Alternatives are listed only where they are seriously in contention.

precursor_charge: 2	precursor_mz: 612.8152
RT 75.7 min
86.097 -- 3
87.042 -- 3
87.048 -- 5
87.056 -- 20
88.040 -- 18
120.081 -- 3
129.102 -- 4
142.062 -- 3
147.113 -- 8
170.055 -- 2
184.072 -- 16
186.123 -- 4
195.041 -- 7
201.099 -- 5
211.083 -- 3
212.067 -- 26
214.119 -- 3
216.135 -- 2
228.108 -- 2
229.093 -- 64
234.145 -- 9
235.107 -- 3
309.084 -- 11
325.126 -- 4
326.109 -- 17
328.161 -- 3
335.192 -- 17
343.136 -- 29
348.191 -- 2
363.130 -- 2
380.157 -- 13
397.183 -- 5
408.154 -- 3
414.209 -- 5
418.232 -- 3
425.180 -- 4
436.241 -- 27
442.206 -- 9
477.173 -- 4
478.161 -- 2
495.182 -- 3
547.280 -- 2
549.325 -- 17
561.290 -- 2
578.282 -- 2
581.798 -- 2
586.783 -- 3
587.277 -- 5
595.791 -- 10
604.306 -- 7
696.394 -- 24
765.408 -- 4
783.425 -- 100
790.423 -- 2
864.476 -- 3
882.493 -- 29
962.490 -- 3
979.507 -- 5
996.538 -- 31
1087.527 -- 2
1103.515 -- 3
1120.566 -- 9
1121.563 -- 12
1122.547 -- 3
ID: NNNVSFLTTSK
Conf.: 99%
Modified residues: none | Formula: C52H85N15O19 | Matched intensity: 76% | Backbone bonds with an ion: 9 of 10 | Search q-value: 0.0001 | Source protein: Deadenylation-dependent mRNA-decapping factor PAT1 (PAT1, P25644) | Protein positions: 618-628 | Protein's organism: Saccharomyces cerevisiae | Order not shown by the fragments: none
Peak annotations: 86.097 = imm. L/I | 87.056 = a1 | 120.081 = imm. F | 129.102 = y1-H2O | 147.113 = y1 | 186.123 = int. NV-CO | 201.099 = a2 | 211.083 = b2-H2O | 212.067 = b2-NH3 | 214.119 = int. NV | 216.135 = y2-H2O | 229.093 = b2 | 234.145 = y2 | 235.107 = int. SF | 325.126 = b3-H2O | 326.109 = b3-NH3 | 328.161 = int. NNV | 335.192 = y3 | 343.136 = b3 | 348.191 = int. SFL | 414.209 = a4 | 418.232 = y4-H2O | 425.180 = b4-NH3 | 436.241 = y4 | 442.206 = b4 | 547.280 = y10-NH3^2 | 549.325 = y5 | 604.306 = precursor-NH3^2 | 696.394 = y6 | 765.408 = y7-H2O | 783.425 = y7 | 864.476 = y8-H2O | 882.493 = y8 | 979.507 = y9-NH3 | 996.538 = y9

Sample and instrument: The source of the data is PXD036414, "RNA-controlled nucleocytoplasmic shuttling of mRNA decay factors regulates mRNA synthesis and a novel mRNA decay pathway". The sample under study is from Saccharomyces cerevisiae. Experimental condition: treatment: anti-FLAG pull-down (bait Xrn1-FLAG); extract: SDS-PAGE in-gel tryptic digest. Cleaved with trypsin. Which instrument and fragmentation? Q Exactive and HCD.